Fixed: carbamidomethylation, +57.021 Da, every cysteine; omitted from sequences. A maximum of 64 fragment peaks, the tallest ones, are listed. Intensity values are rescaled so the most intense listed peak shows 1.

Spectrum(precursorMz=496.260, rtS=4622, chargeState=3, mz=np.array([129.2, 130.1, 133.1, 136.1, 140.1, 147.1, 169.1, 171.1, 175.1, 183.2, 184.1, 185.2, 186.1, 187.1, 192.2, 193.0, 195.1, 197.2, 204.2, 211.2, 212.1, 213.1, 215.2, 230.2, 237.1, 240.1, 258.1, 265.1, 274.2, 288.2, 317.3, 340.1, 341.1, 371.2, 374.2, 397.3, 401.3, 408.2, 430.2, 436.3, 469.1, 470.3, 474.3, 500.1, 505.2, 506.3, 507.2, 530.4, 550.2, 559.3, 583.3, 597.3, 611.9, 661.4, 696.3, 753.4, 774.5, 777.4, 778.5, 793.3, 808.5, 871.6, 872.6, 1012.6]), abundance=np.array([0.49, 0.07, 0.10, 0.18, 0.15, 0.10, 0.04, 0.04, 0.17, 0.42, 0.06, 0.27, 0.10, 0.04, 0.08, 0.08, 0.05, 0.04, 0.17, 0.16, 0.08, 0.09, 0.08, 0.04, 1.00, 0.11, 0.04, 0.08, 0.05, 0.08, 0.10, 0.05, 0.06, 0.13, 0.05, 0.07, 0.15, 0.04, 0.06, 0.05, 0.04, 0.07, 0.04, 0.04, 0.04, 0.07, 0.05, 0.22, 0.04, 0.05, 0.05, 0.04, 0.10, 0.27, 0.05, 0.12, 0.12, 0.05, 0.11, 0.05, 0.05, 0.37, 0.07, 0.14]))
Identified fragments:
  237.1 a2
  129.2 y1-H2O
  136.1 imm. Y
  204.2 y2
  1012.6 y9
  753.4 y7
  133.1 b2^2
  147.1 y1
  317.3 y3
  611.9 y11^2
  265.1 b2
  430.2 y4
  559.3 y5
Candidate peptides:
1. TYPLCVGHEILGK | secure, 99%
Calculated mass: 1485.7650 Da
Share of listed intensity explained: 36%
Protein: Enoyl reductase (ER) domain-containing protein (AB1Y20_020016, A0AB34JWU6)
Observed mass: 1485.758 Da

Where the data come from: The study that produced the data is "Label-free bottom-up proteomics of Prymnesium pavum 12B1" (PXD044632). This sample is of Prymnesium parvum origin. Recorded for this sample: strain: 12B1; material: lyophilized cell pellet; extract: tryptic peptides (urea/SDS lysate). Proteins were proteolysed with trypsin. Mass spectrometer Orbitrap Fusion, fragmentation HCD. Fragments were measured at unit resolution, so match them within 0.5 m/z.